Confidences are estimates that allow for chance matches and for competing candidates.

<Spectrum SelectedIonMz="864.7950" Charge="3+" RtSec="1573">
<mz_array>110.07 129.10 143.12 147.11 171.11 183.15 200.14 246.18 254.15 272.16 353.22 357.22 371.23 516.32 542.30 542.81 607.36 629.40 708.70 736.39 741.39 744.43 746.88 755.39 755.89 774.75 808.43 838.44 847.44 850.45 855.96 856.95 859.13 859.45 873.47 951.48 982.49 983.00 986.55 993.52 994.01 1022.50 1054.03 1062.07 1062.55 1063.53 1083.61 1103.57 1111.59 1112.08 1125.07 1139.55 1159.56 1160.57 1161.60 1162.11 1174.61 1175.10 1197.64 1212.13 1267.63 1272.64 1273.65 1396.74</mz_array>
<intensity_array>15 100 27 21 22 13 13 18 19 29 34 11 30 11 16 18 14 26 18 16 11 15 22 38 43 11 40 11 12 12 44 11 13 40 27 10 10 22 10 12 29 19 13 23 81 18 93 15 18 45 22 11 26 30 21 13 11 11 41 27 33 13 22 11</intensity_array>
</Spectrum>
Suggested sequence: AVTVVHNETSTGAKNPIEDLGNVVK (confident, 99%)
Modifications: none
Monoisotopic mass: 2591.3555 Da
Explained intensity: 56%
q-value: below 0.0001
Protein match: Aspartate aminotransferase (aspC, Q6M080)
Location: 135-159
Residues the ladder does not order: A1-V2, V5-H6, N7-E8, S10-A13, G21-V23
Assignments: {"y1": 147.11, "y2": 246.18, "y5": 516.32, "y6": 629.40, "y7": 744.43, "y8": 873.47, "y9": 986.55, "y10": 1083.61, "y10^2+": 542.30, "y11": 1197.64, "y19^2+": 993.52, "y21^2+": 1111.59, "b2": 171.11, "b3": 272.16, "b4": 371.23, "b6": 607.36, "b8": 850.45, "b9": 951.48, "b13": 1267.63, "b15^2+": 755.39, "b19^2+": 982.49, "y1-18": 129.10, "b3-18": 254.15, "b4-18": 353.22, "b15-17^2+": 746.88, "a2": 143.12, "p-17^3+": 859.13, "internal AK": 200.14, "imm(H)": 110.07, "y10^2+ 13C": 542.81, "b15^2+ 13C": 755.89, "b19^2+ 13C": 983.00, "y19^2+ 13C": 994.01}

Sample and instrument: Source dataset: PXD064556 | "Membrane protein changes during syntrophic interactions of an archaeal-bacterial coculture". Species listed for the study: Nitratidesulfovibrio vulgaris str. Hildenborough and Methanococcus maripaludis S2. Conditions of this sample: treatment: monoculture; material: whole cells; medium: CCMA medium, anaerobic, 37 °C; time: stationary phase. Digested with trypsin. Acquired on Orbitrap Exploris 480 with HCD.